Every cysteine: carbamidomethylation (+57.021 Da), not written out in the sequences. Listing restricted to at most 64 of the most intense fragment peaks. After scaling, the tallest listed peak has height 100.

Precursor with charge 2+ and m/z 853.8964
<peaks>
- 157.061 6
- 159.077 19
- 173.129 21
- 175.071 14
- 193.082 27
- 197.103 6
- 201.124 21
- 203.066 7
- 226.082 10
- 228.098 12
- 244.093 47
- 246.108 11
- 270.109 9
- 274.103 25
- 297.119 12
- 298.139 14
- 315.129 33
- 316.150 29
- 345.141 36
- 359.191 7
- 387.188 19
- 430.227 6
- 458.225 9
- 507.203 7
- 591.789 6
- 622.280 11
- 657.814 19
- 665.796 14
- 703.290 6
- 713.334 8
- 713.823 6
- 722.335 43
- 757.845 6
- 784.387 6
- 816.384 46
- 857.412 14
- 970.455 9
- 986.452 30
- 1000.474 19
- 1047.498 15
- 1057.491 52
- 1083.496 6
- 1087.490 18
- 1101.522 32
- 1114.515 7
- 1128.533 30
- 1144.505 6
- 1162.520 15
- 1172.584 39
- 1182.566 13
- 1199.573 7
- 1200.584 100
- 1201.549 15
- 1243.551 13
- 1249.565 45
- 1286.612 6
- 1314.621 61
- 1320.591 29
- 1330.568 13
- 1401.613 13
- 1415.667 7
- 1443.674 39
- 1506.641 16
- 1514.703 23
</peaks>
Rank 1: ISDAASDRPSTVNEASS 0.99
PTMs: none | Molecular formula: C67H111N21O31 | Calculated mass: 1705.7755 Da | Mass error: +1.6 ppm | Share of listed intensity explained: 77% | Cleavages seen: 13 of 16 | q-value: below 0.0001 | Protein's organism: Sordaria macrospora | Neutral mass: 1705.778 Da | Specificity: one end was not made by the enzyme
What each peak is:
mz,ion
159.077,internal-AS
173.129,a_2
175.071,y_2-H2O
193.082,y_2
201.124,b_2
203.066,internal-SD
226.082,internal-NE-H2O
244.093,internal-NE
246.108,y_3-H2O
274.103,internal-SDA
297.119,internal-NEA-H2O
298.139,b_3-H2O
315.129,internal-NEA
316.150,b_3
345.141,internal-SDAA
359.191,a_4
387.188,b_4
430.227,a_5
458.225,b_5
507.203,y_5
591.789,b_12-H2O++
657.814,b_13++
713.334,b_14-H2O++
713.823,b_14-NH3++
722.335,b_14++
757.845,b_15++
816.384,b_8
1000.474,b_10
1047.498,y_10
1083.496,b_11-H2O
1101.522,b_11
1144.505,y_11-H2O
1162.520,y_11
1172.584,a_12
1182.566,b_12-H2O
1200.584,b_12
1249.565,y_12
1314.621,b_13
1320.591,y_13
1415.667,a_14
1443.674,b_14
1506.641,y_15
1514.703,b_15

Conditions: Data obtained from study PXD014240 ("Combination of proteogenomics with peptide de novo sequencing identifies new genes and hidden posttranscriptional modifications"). The sample comes from Sordaria macrospora. Sample details: strain: R19027 (wild type); genotype: wild type; genome: PRJNA391581; material: mycelium; time: 7 days; medium: BMM liquid medium; method: trypsin digestion, pH 8. Protein digestion was performed with trypsin.